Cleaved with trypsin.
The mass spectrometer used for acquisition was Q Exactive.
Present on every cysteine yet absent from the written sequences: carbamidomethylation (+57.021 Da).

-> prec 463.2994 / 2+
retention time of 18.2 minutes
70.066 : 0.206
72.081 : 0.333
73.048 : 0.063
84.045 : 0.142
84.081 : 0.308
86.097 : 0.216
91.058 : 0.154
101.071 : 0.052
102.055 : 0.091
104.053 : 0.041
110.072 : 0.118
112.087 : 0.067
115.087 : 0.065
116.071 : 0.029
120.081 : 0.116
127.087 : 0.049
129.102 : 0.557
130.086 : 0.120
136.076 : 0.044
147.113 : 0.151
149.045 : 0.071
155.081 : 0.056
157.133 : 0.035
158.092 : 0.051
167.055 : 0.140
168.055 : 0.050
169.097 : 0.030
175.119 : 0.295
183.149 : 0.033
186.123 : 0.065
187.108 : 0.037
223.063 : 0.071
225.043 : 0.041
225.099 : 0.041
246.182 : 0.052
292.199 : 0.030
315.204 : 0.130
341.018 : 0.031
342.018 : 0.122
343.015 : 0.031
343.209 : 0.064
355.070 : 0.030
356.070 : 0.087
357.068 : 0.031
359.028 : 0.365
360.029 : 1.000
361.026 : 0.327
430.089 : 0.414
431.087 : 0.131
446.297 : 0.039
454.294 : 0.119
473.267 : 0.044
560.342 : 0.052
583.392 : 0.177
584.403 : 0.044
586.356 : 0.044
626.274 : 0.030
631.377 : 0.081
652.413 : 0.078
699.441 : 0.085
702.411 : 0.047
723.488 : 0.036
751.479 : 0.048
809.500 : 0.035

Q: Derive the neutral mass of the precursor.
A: The m/z less the proton mass (1.00728), all multiplied by 2, is 924.584 Da.

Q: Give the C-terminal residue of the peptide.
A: Arginine, written R.

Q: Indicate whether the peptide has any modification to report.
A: The answer is no.

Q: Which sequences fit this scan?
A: VSRPLVVR
Reliability: highly likely, 95%

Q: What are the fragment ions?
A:
70.066 imm(P)
72.081 imm(V)
86.097 imm(L/I)
112.087 imm(R-NH3)
158.092 y1-NH3
169.097 b2-H2O
175.119 y1
187.108 b2
292.199 y5^2
343.209 b3
454.294 precursor-H2O^2
583.392 y5
652.413 b6
723.488 a7
751.479 b7
809.500 y7-NH3